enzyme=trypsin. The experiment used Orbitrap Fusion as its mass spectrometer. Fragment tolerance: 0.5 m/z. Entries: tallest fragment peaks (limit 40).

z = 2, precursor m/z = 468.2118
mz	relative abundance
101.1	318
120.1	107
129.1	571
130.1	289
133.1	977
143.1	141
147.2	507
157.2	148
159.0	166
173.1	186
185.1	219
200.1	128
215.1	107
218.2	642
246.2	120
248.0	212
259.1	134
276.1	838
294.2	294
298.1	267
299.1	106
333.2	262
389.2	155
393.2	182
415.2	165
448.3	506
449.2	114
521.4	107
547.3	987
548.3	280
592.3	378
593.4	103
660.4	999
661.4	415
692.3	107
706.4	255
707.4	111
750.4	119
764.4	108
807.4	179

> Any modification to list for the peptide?
Yes - carbamidomethylation on C2.

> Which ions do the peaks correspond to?
y1 +K 147.2; y2 +A 218.2; y3 +D 333.2; y4 +D 448.3; y5 +V 547.3; y6 +L 660.4; b2 +DC[+57.0215] 276.1; b3 +L 389.2; y1-H2O 129.1; y2-H2O 200.1; a2 248.0; y4 isotope 449.2; y5 isotope 548.3; y6 isotope 661.4

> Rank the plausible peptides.
DC[+57.0215]LVDDAK
Confidence in the match: high

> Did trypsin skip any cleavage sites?
The peptide contains none.